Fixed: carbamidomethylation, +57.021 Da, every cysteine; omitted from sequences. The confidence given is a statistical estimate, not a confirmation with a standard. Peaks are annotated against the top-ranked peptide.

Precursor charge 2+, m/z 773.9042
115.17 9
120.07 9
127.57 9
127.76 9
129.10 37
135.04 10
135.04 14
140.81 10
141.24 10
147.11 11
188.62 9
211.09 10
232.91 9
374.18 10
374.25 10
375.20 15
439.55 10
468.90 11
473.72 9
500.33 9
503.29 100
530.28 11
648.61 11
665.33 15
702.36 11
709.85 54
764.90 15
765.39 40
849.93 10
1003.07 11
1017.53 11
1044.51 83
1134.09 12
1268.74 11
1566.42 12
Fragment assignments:
147.11  y1+ +K
374.25  y3+ +RA
503.29  y4+ +E
1017.53  y9+
530.28  b4+
702.36  b6+ +TA
1044.51  b9+ +QVD
665.33  b11++ +ER
129.10  y1-H2O+
764.90  precursor-H2O++
765.39  precursor-NH3++
374.18  internal-MIE
Possible identities:
1) RMIETAQVDERAK: 99%
PTMs: none
Molecular formula: C63H111N21O22S
Monoisotopic mass: 1545.7933 Da
Bonds covered: 6 of 12
From protein: Ras-related protein Rab-21 (Rab21, P35282)
Residues: 177-189
Organism: Mus musculus
Observed mass: 1545.794 Da
Residues the ladder does not order: R1-E4, T5-A6, Q7-D9

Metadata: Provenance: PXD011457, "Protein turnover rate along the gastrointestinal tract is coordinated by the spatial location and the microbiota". The sample originates from Mus musculus. Conditions of this sample: fraction: SAX fraction pH 11. Proteolytic enzyme: trypsin. Fragmentation method: HCD.